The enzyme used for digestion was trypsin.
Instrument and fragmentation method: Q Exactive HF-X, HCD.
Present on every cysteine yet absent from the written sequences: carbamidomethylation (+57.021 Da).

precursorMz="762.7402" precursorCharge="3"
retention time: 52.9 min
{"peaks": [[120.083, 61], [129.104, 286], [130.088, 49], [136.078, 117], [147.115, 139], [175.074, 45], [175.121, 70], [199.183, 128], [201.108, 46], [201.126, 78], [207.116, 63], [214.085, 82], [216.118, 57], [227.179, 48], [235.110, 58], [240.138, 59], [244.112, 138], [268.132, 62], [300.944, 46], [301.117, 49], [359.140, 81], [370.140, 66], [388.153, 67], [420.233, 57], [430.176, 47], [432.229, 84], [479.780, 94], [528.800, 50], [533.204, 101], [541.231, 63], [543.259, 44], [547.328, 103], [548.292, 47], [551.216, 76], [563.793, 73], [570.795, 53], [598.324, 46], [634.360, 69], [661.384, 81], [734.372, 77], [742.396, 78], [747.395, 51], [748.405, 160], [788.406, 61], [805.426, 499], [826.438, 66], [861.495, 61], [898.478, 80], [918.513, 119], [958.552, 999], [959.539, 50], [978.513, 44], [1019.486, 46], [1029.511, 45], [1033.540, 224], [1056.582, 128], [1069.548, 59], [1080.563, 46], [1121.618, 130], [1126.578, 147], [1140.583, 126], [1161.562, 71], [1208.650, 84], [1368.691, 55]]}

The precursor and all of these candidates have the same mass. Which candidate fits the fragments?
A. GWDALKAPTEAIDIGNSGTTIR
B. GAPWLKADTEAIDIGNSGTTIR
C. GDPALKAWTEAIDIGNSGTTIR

Candidate A. In terms of matched b and y ions, the counts are 16 for A, 11 for B and 11 for C.

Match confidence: 99%
Fragment annotation:
* 175.121 = y(1) +R
* 547.328 = y(5)
* 634.360 = y(6) +S
* 748.405 = y(7) +N
* 805.426 = y(8) +G
* 918.513 = y(9) +I
* 1033.540 = y(10) +D
* 244.112 = b(2) +GW
* 359.140 = b(3) +D
* 430.176 = b(4) +A
* 543.259 = b(5) +L
* 742.396 = b(7) +KA
* 420.233 = b(8)++ +P
* 1069.548 = b(10) +TE
* 1140.583 = b(11) +A
* 570.795 = b(11)++
* 1368.691 = b(13) +ID
* 788.406 = y(8)-NH3
* 216.118 = a(2)